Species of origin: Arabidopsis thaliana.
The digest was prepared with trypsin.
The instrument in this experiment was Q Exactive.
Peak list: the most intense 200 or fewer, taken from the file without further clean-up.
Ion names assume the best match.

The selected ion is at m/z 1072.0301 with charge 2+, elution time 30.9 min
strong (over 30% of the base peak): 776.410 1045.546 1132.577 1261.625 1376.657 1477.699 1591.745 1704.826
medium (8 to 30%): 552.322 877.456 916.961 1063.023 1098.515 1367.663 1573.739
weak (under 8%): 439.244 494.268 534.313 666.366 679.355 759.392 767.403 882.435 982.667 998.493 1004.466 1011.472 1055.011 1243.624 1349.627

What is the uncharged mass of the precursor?
Computed: 2142.046 Da. Method: (m/z − 1.00728) × 2.

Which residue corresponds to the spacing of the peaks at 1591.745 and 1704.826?
They sit 113.081 apart, and that matches leucine or isoleucine (L/I) (residue mass 113.084).

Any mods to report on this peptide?
None to report.

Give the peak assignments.
494.268 (y4), 679.355 (y6), 776.410 (y7), 877.456 (y8), 1045.546 (y10), 1132.577 (y11), 1261.625 (y12), 1376.657 (y13), 1477.699 (y14), 1591.745 (y15), 1704.826 (y16), 916.961 (y17²⁺), 998.493 (y18²⁺), 439.244 (b3), 552.322 (b4), 666.366 (b5), 767.403 (b6), 882.435 (b7), 1011.472 (b8), 1098.515 (b9), 1367.663 (b12), 759.392 (y7-NH3), 1243.624 (y12-H2O), 1573.739 (y15-H2O), 534.313 (b4-H2O), 1349.627 (b12-H2O), 1063.023 (parent-H2O²⁺)

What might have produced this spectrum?
FYKLNTDESPATPGQYGVR
Assignment confidence: 99%

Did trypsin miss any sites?
Total missed: 1 (after K3).

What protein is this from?
Thioredoxin M1, chloroplastic (At1g03680, O48737), residues 127 to 145 (other genes whose proteins hold it: 1).